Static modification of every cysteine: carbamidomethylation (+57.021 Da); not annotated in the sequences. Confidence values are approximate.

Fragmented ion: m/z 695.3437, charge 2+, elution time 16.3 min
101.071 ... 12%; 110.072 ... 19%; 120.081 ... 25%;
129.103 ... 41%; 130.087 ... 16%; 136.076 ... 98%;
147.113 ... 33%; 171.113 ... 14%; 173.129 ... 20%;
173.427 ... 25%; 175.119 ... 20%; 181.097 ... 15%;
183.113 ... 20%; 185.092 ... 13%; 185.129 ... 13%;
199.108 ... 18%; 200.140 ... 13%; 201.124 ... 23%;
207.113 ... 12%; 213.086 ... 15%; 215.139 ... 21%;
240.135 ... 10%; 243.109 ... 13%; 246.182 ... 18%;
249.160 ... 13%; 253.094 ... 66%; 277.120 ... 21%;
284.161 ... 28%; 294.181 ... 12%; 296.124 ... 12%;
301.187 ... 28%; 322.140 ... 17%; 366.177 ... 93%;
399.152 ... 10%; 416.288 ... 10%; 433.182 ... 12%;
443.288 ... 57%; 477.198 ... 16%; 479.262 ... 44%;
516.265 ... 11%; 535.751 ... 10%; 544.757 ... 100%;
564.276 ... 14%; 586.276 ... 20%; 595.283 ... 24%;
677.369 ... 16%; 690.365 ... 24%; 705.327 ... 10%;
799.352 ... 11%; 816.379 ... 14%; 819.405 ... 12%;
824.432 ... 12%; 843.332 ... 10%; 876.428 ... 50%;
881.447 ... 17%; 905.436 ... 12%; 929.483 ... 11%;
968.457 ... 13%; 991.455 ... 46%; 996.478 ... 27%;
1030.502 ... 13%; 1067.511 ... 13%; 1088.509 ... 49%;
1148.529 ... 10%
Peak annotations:
* 544.757 = y10(2+)
* 876.428 = y8
* 1088.509 = y10
* 991.455 = y9
* 129.103 = y1-H2O
* 147.113 = y1
* 284.161 = b3-H2O
* 690.365 = y6
* 595.283 = y11(2+)
* 201.124 = b2
* 173.129 = a2
* 183.113 = b2-H2O
* 586.276 = y11-H2O(2+)
* 246.182 = y2
* 130.087 = y1-NH3
* 819.405 = y7
* 535.751 = y10-H2O(2+)
* 416.288 = y4
* 399.152 = int(PDGE)
Best hit: LSTPDGENCGLVK
Match confidence: probable
Modifications: only the fixed ones | Chemical formula: C57H96N16O22S | Explained intensity: 37% | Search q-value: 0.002 | Neutral mass: 1388.673 Da | Termini: one end was not made by the enzyme | Residues whose order the peaks leave open: L1-S2, N8-C9, G10-L11

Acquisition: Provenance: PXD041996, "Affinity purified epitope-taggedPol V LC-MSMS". The biological source of the sample is Arabidopsis thaliana. The proteins had been digested by trypsin. Recorded with HCD fragmentation (instrument: Q Exactive).